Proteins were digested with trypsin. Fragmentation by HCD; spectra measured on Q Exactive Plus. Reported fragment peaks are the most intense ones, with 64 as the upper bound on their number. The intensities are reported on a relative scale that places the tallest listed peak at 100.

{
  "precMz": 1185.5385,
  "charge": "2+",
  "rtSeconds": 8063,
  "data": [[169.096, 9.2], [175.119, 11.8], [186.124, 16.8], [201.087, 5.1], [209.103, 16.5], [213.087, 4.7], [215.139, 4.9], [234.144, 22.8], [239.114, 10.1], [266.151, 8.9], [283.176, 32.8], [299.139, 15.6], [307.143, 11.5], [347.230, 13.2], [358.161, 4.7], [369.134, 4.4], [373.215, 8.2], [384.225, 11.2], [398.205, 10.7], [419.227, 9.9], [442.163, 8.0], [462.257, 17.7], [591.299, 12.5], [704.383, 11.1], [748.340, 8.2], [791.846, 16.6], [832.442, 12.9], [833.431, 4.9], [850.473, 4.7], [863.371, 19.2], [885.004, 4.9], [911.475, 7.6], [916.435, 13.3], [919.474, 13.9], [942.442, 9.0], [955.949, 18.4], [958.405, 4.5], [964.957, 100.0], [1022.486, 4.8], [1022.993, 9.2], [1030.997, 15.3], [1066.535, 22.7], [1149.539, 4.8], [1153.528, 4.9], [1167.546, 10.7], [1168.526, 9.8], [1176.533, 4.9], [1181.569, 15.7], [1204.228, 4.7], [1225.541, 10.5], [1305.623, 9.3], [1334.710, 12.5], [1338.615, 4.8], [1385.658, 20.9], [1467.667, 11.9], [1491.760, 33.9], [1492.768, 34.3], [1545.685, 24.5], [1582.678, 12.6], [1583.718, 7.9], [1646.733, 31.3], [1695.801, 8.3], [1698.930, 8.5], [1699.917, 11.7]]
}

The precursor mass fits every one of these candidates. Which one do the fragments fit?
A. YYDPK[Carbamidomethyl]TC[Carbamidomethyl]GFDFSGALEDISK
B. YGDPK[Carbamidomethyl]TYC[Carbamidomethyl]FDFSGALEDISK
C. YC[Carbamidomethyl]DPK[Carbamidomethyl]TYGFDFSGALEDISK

Option A. For the b and y ions, the match counts are 15 for A, 9 for B and 10 for C.

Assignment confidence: 90%
Fragment matches: 213.087 is int(DP), 234.144 is y2+, 283.176 is int(PK[Carbamidomethyl]), 299.139 is a2+, 347.230 is y3+, 358.161 is int(LED), 384.225 is int(PK[Carbamidomethyl]T), 398.205 is int(DPK[Carbamidomethyl]), 442.163 is b3+, 462.257 is y4+, 591.299 is y5+, 704.383 is y6+, 748.340 is int(PK[Carbamidomethyl]TC[Carbamidomethyl]GF), 832.442 is y8+, 916.435 is y16++, 919.474 is y9+, 955.949 is y17-H2O++, 964.957 is y17++, 1066.535 is y10+, 1176.533 is prec-H2O++, 1181.569 is y11+, 1385.658 is y13+, 1545.685 is y14+, 1646.733 is y15+